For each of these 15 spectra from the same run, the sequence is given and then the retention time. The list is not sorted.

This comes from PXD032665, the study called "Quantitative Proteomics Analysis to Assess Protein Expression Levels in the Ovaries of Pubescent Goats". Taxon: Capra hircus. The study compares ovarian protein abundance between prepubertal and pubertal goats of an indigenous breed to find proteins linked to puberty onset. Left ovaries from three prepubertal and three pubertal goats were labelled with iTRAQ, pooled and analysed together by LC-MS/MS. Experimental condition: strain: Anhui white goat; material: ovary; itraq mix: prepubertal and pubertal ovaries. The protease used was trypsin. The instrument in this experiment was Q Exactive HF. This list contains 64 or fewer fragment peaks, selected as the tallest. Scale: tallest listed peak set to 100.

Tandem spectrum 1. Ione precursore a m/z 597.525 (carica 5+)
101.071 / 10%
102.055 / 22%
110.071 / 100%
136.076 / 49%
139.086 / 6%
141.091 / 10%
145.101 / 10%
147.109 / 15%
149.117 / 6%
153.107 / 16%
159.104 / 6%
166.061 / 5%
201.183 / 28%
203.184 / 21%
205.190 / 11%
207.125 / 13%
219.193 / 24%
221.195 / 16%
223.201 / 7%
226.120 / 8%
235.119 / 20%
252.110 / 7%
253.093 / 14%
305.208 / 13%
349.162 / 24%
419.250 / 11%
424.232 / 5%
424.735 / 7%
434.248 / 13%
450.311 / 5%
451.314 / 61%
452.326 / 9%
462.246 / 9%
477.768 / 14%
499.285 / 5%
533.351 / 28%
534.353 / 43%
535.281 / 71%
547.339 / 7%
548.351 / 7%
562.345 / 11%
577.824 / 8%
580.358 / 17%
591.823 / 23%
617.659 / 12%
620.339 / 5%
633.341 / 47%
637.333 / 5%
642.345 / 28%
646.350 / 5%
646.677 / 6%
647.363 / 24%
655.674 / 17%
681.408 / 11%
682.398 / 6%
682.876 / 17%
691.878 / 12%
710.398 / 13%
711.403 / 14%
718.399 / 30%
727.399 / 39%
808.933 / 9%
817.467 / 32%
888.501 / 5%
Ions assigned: 101.071 (immonium Q), 102.055 (immonium E), 110.071 (immonium H), 136.076 (immonium Y), 207.125 (int. PH-CO), 226.120 (int. PQ), 235.119 (int. PH), 252.110 (int. HN), 253.093 (int. HD), 305.208 (intact tag), 349.162 (int. PHN), 419.250 (b1), 424.232 (y8³⁺), 451.314 (y1), 462.246 (int. PHNI), 477.768 (b6²⁺), 535.281 (b7²⁺), 562.345 (y2-H2O), 580.358 (y2), 591.823 (b8²⁺), 617.659 (b14³⁺), 633.341 (b9-H2O²⁺), 642.345 (b9²⁺), 647.363 (b3), 655.674 (b15³⁺), 681.408 (y3), 682.876 (b10-H2O²⁺), 691.878 (b10²⁺), 718.399 (b4), 727.399 (b11²⁺), 808.933 (b12²⁺), 817.467 (b5), 888.501 (y5-H2O)
Candidate: (itraq8)-NLDAVHDITVAYPHNIPQTEK(itraq8) (99%)
RT (min): 41.5

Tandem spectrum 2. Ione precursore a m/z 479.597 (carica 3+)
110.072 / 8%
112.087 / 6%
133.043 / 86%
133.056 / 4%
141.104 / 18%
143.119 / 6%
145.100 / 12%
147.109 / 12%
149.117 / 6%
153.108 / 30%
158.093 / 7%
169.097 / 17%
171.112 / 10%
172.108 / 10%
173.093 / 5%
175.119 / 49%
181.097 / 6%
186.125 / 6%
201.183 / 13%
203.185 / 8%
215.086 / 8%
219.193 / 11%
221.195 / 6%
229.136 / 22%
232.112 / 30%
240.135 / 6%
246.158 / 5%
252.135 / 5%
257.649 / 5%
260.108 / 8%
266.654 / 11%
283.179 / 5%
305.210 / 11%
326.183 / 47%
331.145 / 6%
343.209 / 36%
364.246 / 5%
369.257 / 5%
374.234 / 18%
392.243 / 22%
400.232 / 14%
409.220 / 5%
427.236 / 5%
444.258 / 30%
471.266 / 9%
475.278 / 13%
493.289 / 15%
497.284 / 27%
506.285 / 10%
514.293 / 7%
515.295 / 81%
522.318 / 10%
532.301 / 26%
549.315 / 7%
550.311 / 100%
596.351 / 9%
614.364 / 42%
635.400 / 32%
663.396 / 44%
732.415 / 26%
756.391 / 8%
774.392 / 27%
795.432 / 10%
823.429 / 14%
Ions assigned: 112.087 (immonium R-NH3), 133.043 (immonium C(cam)), 141.104 (int. PA-CO), 143.119 (int. GL-CO), 158.093 (y1-NH3), 169.097 (int. PA), 171.112 (int. GL), 172.108 (y3²⁺), 173.093 (int. AT), 175.119 (y1), 232.112 (int. C(cam)V-CO), 246.158 (y2), 260.108 (int. C(cam)V), 326.183 (y3-NH3), 331.145 (int. GLC(cam)), 343.209 (y3), 364.246 (a1), 392.243 (b1), 427.236 (y4-NH3), 444.258 (y4), 475.278 (b2-H2O), 493.289 (b2), 497.284 (y5-H2O), 515.295 (y5), 522.318 (a3), 532.301 (b3-H2O), 550.311 (b3), 596.351 (y6-H2O), 614.364 (y6), 635.400 (a4), 663.396 (b4), 756.391 (y7-H2O), 774.392 (y7), 795.432 (a5), 823.429 (b5)
Candidate: (itraq8)-STGLC(cam)VATPAR (99%)
RT (min): 30.8

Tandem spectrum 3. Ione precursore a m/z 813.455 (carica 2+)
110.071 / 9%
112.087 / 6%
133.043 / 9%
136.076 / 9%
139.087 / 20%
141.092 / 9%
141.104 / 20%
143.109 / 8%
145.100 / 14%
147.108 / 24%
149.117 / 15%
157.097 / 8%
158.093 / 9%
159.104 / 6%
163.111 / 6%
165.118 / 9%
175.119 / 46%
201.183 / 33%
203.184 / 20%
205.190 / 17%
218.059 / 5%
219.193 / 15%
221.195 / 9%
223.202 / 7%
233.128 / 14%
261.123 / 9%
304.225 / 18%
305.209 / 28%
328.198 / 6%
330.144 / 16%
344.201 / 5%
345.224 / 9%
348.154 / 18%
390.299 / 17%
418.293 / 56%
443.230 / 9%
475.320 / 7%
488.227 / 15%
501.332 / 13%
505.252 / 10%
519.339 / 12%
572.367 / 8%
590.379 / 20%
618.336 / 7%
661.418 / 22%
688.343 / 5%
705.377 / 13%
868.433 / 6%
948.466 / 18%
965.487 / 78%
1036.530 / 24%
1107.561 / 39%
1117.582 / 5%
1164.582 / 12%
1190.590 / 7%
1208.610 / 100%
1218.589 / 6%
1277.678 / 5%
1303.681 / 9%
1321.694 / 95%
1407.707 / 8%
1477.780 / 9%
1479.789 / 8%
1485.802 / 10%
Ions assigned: 112.087 (immonium R-NH3), 133.043 (immonium C(cam)), 136.076 (immonium Y), 158.093 (y1-NH3), 175.119 (y1), 218.059 (int. C(cam)G), 233.128 (int. PY-CO), 261.123 (int. PY), 328.198 (y3-NH3), 330.144 (int. PYS-H2O), 345.224 (y3), 348.154 (int. PYS), 390.299 (a1), 418.293 (b1), 488.227 (y4-NH3), 501.332 (b2-H2O), 505.252 (y4), 519.339 (b2), 572.367 (b3-H2O), 590.379 (b3), 618.336 (y5), 661.418 (b4), 688.343 (y6-NH3), 705.377 (y6), 868.433 (y7), 948.466 (y8-NH3), 965.487 (y8), 1036.530 (y9), 1107.561 (y10), 1190.590 (y11-H2O), 1208.610 (y11)
Candidate: (itraq8)-ITAAPYSLC(cam)GLR (99%)
RT (min): 46.3

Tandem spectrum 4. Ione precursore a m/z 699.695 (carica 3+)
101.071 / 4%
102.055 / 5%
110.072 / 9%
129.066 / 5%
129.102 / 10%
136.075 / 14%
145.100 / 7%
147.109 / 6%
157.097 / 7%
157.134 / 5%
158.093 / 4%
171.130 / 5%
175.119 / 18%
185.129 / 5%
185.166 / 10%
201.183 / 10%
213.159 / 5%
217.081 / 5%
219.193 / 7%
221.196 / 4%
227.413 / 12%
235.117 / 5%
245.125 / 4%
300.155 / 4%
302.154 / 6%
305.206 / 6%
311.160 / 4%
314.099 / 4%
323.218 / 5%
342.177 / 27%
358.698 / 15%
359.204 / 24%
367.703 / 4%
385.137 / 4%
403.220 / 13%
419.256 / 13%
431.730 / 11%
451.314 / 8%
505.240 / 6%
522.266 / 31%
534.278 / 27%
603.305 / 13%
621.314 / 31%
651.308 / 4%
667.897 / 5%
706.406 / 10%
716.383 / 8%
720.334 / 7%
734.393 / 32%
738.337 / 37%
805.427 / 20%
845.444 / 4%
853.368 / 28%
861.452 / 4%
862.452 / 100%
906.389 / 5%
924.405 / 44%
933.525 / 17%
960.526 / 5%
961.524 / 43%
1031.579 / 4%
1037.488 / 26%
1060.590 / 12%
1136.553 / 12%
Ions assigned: 101.071 (int. AG-CO), 102.055 (immonium E), 129.066 (int. AG), 129.102 (int. GV-CO), 136.075 (immonium Y), 157.097 (int. GV), 157.134 (int. LA-CO), 158.093 (y1-NH3), 175.119 (y1), 185.129 (int. LA), 185.166 (int. VI-CO), 213.159 (int. VI), 217.081 (int. SE), 245.125 (y2-NH3), 300.155 (int. IAD), 342.177 (y3-NH3), 359.204 (y3), 419.256 (b1), 505.240 (y4-NH3), 522.266 (y4), 534.278 (b2), 603.305 (b3-H2O), 621.314 (b3), 651.308 (y5), 706.406 (a4), 716.383 (b4-H2O), 720.334 (y6-H2O), 734.393 (b4), 738.337 (y6), 805.427 (b5), 853.368 (y7), 862.452 (b6), 906.389 (y8-H2O), 924.405 (y8), 933.525 (a7), 961.524 (b7), 1037.488 (y9), 1060.590 (b8), 1136.553 (y10)
Candidate: (itraq8)-NDSLAGVVIADSEYPSR (99%)
RT (min): 46.0

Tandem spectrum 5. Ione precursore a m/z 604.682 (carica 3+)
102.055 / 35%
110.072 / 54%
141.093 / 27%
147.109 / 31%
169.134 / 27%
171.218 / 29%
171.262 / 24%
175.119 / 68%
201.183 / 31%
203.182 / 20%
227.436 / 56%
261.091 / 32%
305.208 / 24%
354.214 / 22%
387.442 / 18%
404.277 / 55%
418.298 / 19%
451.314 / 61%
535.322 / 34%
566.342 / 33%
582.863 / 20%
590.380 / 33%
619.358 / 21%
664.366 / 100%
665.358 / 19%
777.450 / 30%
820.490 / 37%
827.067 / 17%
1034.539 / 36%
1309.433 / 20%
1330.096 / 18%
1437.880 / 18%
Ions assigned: 102.055 (immonium E), 404.277 (b1), 451.314 (y1), 535.322 (b2), 566.342 (y2), 664.366 (b3), 777.450 (b4), 1034.539 (b6)
Candidate: (itraq8)-VMELQEVIDK(itraq8) (99%)
RT (min): 52.4

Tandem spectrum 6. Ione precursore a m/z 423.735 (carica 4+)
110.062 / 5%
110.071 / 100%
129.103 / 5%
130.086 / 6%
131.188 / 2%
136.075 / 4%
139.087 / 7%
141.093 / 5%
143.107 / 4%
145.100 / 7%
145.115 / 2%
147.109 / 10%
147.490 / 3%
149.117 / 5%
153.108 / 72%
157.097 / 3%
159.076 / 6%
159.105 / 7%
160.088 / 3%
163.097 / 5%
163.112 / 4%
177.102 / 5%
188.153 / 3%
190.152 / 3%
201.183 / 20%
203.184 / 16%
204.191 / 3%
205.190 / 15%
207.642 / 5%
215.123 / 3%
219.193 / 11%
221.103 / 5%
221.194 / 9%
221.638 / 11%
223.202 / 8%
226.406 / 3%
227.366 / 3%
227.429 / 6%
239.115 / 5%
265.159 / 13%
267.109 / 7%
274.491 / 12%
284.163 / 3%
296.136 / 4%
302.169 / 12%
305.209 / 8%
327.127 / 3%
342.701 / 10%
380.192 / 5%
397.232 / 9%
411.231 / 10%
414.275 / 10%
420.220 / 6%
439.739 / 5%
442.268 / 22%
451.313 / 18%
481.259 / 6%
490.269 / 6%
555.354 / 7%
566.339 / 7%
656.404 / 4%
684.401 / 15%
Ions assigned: 110.071 (immonium H), 221.638 (b1²⁺), 274.491 (b4³⁺), 296.136 (int. HTG), 342.701 (b3²⁺), 380.192 (int. LEH), 411.231 (b4²⁺), 414.275 (a1), 442.268 (b1), 451.313 (y1), 481.259 (b6-H2O²⁺), 490.269 (b6²⁺), 555.354 (b2), 566.339 (y2), 656.404 (a3), 684.401 (b3)
Candidate: (itraq8)-HLEHTGFDK(itraq8) (98%)
RT (min): 24.9

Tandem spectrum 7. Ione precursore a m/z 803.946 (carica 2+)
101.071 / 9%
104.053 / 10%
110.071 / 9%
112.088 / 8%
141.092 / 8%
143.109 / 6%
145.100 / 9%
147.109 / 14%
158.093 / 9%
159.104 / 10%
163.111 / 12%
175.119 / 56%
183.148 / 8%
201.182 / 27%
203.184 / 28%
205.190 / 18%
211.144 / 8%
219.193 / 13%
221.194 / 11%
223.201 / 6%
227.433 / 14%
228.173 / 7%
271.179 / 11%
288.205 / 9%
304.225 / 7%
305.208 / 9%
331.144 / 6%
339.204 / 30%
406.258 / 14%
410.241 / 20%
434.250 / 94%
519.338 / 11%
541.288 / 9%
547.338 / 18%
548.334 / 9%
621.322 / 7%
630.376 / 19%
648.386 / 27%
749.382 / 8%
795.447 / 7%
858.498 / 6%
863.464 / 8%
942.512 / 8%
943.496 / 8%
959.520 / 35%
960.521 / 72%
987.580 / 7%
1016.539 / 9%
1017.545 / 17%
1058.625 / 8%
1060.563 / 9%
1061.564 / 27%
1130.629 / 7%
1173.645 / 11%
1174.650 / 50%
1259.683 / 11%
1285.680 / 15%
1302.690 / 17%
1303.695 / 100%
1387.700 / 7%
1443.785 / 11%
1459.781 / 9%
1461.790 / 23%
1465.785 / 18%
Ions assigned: 101.071 (immonium Q), 104.053 (immonium M), 112.088 (immonium R-NH3), 158.093 (y1-NH3), 175.119 (y1), 271.179 (y2-NH3), 288.205 (y2), 331.144 (int. QAM), 339.204 (int. PLQ), 406.258 (a1), 410.241 (int. PLQA), 434.250 (b1), 519.338 (a2), 547.338 (b2), 621.322 (y5), 630.376 (b3-H2O), 648.386 (b3), 749.382 (y6), 795.447 (parent-NH3²⁺), 959.520 (y8), 1060.563 (y9), 1173.645 (y10), 1302.690 (b9-NH3)
Candidate: (itraq8)-ELTPLQAMMLR (99%)
RT (min): 55.0

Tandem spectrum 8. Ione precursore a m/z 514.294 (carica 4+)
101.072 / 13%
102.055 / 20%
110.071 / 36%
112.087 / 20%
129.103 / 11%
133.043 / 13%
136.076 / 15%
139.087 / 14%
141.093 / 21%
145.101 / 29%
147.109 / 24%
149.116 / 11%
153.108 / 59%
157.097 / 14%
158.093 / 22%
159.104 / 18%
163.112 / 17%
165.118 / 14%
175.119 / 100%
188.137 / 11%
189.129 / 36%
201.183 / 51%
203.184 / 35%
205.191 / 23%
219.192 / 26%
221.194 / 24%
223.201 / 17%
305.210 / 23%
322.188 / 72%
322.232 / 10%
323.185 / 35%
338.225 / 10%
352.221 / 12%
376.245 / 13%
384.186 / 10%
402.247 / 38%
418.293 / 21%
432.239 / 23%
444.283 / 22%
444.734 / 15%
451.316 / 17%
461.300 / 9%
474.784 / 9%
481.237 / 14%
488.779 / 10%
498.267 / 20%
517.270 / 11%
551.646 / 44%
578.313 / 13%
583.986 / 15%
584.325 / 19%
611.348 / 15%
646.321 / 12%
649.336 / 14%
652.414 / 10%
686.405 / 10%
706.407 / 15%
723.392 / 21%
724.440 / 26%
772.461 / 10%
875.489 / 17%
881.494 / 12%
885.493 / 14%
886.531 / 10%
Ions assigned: 101.072 (immonium Q), 102.055 (immonium E), 112.087 (immonium R-NH3), 133.043 (immonium C(cam)), 158.093 (y1-NH3), 175.119 (y1), 305.210 (intact tag), 352.221 (b3²⁺), 402.247 (y3), 432.239 (b4²⁺), 488.779 (b5²⁺), 517.270 (y4), 551.646 (b8³⁺), 646.321 (y5), 686.405 (b3-NH3)
Candidate: (itraq8)-RLEC(cam)LK(itraq8)EDVQR (99%)
RT (min): 33.5

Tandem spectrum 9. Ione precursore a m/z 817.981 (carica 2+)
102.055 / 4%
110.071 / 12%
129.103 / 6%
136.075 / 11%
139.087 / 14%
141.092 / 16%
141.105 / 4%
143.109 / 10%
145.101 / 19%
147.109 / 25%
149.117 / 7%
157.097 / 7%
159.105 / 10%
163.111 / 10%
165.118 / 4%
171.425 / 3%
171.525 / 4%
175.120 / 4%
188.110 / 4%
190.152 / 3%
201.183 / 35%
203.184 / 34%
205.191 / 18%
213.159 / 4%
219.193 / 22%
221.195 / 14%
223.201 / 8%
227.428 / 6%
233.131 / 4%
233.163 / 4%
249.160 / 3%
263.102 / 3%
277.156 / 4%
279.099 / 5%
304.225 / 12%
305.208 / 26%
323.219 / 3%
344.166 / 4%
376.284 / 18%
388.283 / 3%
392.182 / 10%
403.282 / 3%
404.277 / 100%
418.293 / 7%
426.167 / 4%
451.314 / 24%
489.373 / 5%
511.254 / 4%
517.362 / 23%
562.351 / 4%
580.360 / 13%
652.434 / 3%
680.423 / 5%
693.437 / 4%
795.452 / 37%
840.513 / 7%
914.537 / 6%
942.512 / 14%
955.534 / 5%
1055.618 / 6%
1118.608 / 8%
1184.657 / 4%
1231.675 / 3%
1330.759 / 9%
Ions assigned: 102.055 (immonium E), 136.075 (immonium Y), 263.102 (int. DF), 305.208 (intact tag), 376.284 (a1), 392.182 (int. IYD), 404.277 (b1), 451.314 (y1), 489.373 (a2), 517.362 (b2), 562.351 (y2-H2O), 580.360 (y2), 652.434 (a3), 680.423 (b3), 693.437 (y3), 795.452 (b4), 840.513 (y4), 942.512 (b5), 955.534 (y5), 1055.618 (b6), 1118.608 (y6), 1184.657 (b7), 1231.675 (y7)
Candidate: (itraq8)-VIYDFIEK(itraq8) (99%)
RT (min): 54.4

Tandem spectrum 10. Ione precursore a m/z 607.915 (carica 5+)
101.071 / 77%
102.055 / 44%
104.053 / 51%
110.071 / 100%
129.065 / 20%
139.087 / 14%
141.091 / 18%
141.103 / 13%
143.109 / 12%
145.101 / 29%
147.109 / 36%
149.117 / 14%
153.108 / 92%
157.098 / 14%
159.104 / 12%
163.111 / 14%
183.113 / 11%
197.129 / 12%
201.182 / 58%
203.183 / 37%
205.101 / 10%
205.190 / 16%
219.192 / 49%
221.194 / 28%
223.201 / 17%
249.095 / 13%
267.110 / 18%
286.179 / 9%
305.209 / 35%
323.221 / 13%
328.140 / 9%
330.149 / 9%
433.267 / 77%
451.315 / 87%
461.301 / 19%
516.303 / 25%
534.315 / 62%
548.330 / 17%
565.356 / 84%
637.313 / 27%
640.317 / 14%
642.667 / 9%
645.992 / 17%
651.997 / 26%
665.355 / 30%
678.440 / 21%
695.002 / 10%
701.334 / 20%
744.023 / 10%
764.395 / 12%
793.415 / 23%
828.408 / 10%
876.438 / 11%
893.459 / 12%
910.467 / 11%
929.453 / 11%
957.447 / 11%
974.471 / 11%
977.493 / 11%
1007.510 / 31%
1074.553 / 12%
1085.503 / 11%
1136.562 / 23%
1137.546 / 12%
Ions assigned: 101.071 (immonium Q), 102.055 (immonium E), 104.053 (immonium M), 110.071 (immonium H), 305.209 (intact tag), 433.267 (b1), 451.315 (y1), 516.303 (b2-H2O), 534.315 (b2), 548.330 (y2-NH3), 565.356 (y2), 637.313 (b8²⁺), 651.997 (b14³⁺), 665.355 (b3), 678.440 (y3), 744.023 (b16³⁺), 793.415 (b4), 876.438 (b12²⁺), 977.493 (b14²⁺), 1007.510 (b6), 1136.562 (b7)
Candidate: (itraq8)-QTMQVDEHPRPQTTM(ox)EQLNK(itraq8) (99%)
RT (min): 28.0

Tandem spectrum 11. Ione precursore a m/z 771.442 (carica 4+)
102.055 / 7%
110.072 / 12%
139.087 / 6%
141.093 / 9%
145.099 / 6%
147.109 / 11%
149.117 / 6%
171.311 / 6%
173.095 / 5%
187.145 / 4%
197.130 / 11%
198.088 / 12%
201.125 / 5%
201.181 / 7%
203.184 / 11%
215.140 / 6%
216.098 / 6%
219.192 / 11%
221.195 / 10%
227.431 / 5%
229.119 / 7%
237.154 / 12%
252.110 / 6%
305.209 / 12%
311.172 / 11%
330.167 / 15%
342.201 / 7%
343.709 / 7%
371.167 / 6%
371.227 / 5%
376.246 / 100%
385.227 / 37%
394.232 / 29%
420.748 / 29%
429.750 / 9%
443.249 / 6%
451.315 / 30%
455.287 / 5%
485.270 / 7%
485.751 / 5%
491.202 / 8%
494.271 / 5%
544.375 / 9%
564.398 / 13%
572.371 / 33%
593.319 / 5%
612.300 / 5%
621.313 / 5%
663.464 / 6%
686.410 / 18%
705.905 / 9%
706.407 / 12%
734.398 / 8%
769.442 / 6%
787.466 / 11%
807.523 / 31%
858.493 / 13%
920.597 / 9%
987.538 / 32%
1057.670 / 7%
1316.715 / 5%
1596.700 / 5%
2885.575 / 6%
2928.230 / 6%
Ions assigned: 102.055 (immonium E), 110.072 (immonium H), 197.130 (int. PV), 198.088 (int. NT-H2O), 215.140 (int. LT), 216.098 (int. NT), 229.119 (int. DL), 252.110 (int. NH), 305.209 (intact tag), 311.172 (int. PVN), 330.167 (int. LTD), 342.201 (int. DLL), 371.167 (int. QQN), 376.246 (b1), 443.249 (int. LTDL), 451.315 (y1), 455.287 (b2-H2O), 544.375 (a3), 564.398 (y2), 572.371 (b3), 663.464 (y3), 686.410 (b4), 705.905 (y10-NH3²⁺), 706.407 (y10-NH3²⁺ M+1), 769.442 (b5-H2O), 787.466 (b5), 807.523 (y5), 858.493 (b6), 920.597 (y6), 987.538 (b7), 1057.670 (y7), 1316.715 (b10)
Candidate: (itraq8)-APVNTAELTDLLIQQNHIGSVIK(itraq8) (99%)
RT (min): 56.1

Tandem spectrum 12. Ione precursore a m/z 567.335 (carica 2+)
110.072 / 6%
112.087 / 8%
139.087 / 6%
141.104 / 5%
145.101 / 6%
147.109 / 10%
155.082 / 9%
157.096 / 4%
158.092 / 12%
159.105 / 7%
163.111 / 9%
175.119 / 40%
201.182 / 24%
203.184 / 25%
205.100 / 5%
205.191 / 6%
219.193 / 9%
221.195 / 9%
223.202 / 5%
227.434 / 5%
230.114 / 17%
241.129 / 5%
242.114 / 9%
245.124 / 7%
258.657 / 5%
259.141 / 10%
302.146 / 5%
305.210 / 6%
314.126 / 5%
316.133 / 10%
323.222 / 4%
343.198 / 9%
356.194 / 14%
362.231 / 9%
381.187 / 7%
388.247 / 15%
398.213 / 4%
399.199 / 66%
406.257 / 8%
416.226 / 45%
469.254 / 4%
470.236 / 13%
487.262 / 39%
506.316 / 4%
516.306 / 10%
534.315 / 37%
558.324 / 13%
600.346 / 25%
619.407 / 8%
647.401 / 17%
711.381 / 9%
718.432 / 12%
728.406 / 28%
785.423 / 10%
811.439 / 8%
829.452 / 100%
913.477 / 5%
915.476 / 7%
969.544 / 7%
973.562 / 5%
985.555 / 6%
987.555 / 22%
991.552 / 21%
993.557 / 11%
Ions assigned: 112.087 (immonium R-NH3), 155.082 (int. PG), 158.092 (y1-NH3), 175.119 (y1), 242.114 (int. PGS), 245.124 (y2-NH3), 302.146 (y3-NH3), 305.210 (intact tag), 356.194 (y7-NH3²⁺), 398.213 (y4-H2O), 399.199 (y4-NH3), 406.257 (b1), 416.226 (y4), 469.254 (y5-H2O), 470.236 (y5-NH3), 487.262 (y5), 516.306 (b2-H2O), 534.315 (b2), 558.324 (parent-H2O²⁺), 600.346 (y6), 619.407 (a3), 647.401 (b3), 711.381 (y7-NH3), 718.432 (b4), 728.406 (y7)
Candidate: (itraq8)-TQIAPGSR (90%)
RT (min): 22.8

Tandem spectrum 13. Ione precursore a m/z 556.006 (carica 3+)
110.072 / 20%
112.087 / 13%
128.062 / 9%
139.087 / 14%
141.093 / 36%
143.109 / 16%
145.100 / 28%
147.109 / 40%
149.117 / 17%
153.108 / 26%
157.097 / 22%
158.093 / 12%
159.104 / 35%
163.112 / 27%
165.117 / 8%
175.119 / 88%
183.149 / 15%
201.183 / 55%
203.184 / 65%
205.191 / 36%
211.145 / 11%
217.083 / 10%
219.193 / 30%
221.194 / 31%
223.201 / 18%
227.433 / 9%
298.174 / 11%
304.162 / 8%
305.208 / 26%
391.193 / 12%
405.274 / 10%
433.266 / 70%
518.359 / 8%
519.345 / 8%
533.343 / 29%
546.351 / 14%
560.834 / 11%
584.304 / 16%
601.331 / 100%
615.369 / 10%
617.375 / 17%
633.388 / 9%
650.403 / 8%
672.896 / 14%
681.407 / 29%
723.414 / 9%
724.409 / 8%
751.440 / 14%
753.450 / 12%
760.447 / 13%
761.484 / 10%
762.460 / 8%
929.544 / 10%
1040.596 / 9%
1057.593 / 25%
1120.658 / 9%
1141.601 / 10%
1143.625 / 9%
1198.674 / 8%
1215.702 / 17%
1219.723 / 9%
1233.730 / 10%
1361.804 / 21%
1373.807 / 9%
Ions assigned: 112.087 (immonium R-NH3), 158.093 (y1-NH3), 175.119 (y1), 298.174 (int. PLS), 304.162 (y2), 391.193 (y3), 405.274 (a1), 433.266 (b1), 518.359 (a2), 533.343 (b4²⁺), 546.351 (b2), 560.834 (y7²⁺), 584.304 (y5-NH3), 601.331 (y5), 615.369 (b3-H2O), 617.375 (y8²⁺), 633.388 (b3), 1120.658 (y7), 1233.730 (y8)
Candidate: (itraq8)-QLSK(itraq8)PLSER (99%)
RT (min): 28.4

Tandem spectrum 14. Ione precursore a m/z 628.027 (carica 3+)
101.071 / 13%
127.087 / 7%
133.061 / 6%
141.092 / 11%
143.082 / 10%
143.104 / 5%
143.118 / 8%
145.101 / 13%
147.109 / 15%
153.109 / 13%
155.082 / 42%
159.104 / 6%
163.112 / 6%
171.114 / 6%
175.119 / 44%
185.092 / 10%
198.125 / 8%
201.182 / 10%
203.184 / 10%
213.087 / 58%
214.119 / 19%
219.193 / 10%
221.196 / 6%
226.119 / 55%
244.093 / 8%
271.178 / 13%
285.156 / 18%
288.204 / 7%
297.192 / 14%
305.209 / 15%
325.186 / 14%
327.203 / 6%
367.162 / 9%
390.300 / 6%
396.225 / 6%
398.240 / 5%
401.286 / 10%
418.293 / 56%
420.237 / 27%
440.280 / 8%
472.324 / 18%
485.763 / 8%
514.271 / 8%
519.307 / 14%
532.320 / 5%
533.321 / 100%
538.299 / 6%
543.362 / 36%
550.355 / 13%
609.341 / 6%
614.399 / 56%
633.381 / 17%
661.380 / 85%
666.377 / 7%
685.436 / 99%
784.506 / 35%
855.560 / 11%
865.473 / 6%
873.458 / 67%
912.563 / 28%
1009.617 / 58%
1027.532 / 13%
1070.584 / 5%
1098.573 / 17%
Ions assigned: 101.071 (immonium Q), 127.087 (int. PG-CO), 143.082 (int. AA), 143.118 (int. AV-CO), 155.082 (int. PG), 171.114 (int. AV), 175.119 (y1), 185.092 (int. PD-CO), 198.125 (int. QP-CO), 213.087 (int. PD), 214.119 (int. AAA), 226.119 (int. QP), 244.093 (int. DQ), 271.178 (y2-NH3), 285.156 (int. AAAA), 288.204 (y2), 325.186 (int. PGAV), 327.203 (int. AAAI), 367.162 (int. PDPG), 390.300 (a1), 396.225 (int. PGAVA), 401.286 (y3), 418.293 (b1), 472.324 (y4), 533.321 (b2), 543.362 (y5), 614.399 (y6), 633.381 (a3), 661.380 (b3), 666.377 (y14-H2O²⁺), 685.436 (y7), 784.506 (y8), 873.458 (b5), 912.563 (y10), 1009.617 (y11), 1027.532 (b7), 1070.584 (a8), 1098.573 (b8)
Candidate: (itraq8)-LDQPDPGAVAAAAILR (99%)
RT (min): 51.8

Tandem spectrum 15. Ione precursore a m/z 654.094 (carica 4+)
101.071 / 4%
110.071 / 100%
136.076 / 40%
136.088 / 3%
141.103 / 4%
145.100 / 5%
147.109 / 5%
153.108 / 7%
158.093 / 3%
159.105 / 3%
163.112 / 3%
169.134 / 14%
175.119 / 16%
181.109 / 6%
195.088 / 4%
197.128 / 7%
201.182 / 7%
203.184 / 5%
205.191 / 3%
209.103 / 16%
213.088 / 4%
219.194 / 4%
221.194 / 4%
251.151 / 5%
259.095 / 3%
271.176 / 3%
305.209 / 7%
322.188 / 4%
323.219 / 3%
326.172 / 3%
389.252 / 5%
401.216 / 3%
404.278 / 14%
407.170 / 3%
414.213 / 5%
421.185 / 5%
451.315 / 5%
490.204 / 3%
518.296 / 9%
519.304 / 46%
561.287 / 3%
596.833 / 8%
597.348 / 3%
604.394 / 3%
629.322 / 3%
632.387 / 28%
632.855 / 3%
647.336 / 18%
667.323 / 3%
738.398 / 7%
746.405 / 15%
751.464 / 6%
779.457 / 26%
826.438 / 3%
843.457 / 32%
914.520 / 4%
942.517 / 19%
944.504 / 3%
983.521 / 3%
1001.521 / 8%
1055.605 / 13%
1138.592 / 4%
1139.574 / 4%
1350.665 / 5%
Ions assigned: 110.071 (immonium H), 136.076 (immonium Y), 158.093 (y1-NH3), 169.134 (int. PV-CO), 175.119 (y1), 181.109 (int. HA-CO), 195.088 (int. HG), 197.128 (int. PV), 209.103 (int. HA), 213.088 (int. PD), 251.151 (int. LH), 259.095 (int. EE), 271.176 (y2-NH3), 322.188 (int. LHA), 326.172 (int. PVE), 389.252 (y3), 404.278 (b1), 407.170 (int. PDHG), 414.213 (int. YLH), 421.185 (int. HAPD), 518.296 (y4), 519.304 (b2), 561.287 (y10-NH3²⁺), 596.833 (b7²⁺), 604.394 (a3), 629.322 (y5-H2O), 632.387 (b3), 647.336 (y5), 667.323 (y12-NH3²⁺), 738.398 (b10²⁺), 746.405 (y6), 751.464 (a4), 779.457 (b4), 826.438 (y7-NH3), 843.457 (y7), 942.517 (b5), 944.504 (y8), 983.521 (y9-H2O), 1001.521 (y9), 1055.605 (b6), 1138.592 (y10), 1350.665 (y12)
Candidate: (itraq8)-VDLFYLHAPDHGTPVEETLR (99%)
RT (min): 48.4